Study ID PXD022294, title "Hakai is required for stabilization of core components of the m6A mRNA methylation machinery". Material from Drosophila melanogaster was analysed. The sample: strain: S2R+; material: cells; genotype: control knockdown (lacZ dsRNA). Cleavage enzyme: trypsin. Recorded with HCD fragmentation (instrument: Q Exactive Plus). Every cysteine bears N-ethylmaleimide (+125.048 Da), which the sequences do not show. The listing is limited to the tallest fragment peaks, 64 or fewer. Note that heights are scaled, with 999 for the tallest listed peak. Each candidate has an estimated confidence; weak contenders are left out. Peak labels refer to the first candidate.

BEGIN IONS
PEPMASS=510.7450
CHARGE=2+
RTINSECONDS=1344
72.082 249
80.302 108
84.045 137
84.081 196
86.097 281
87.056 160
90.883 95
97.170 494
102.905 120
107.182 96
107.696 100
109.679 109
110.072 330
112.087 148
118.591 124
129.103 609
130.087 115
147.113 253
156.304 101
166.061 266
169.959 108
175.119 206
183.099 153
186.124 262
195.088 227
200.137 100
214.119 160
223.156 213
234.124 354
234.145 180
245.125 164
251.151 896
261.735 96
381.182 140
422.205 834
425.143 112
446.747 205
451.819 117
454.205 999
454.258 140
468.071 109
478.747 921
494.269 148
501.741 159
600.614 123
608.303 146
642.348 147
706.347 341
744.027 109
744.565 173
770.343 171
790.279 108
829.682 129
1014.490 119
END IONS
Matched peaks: 454.205 is y7++ | 478.747 is precursor-CH4SO++ | 251.151 is b2 | 422.205 is y7-CH4SO++ | 129.103 is y1-H2O | 706.347 is y6-CH4SO | 110.072 is H immonium | 86.097 is L/I immonium | 147.113 is y1 | 223.156 is a2 | 84.081 is K-NH3 immonium | 234.145 is y2 | 770.343 is y6 | 501.741 is precursor-H2O++ | 494.269 is y4 | 381.182 is y3 | 84.045 is E-H2O immonium | 130.087 is y1-NH3
Assignment: LHEM[Oxidation]LM[Oxidation]SK, secure
PTMs: oxidation on M4 and oxidation on M6
Molecular formula: C42H73N11O14S2
Monoisotopic mass: 1019.4780 Da
Precursor error: -2.5 ppm
Backbone bonds with an ion: 6 of 7
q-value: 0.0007
Protein match: Condensin complex subunit 1 (Cap-D2, Q9VAJ1)
Organism: Drosophila melanogaster
Order taken from the database: E3-M4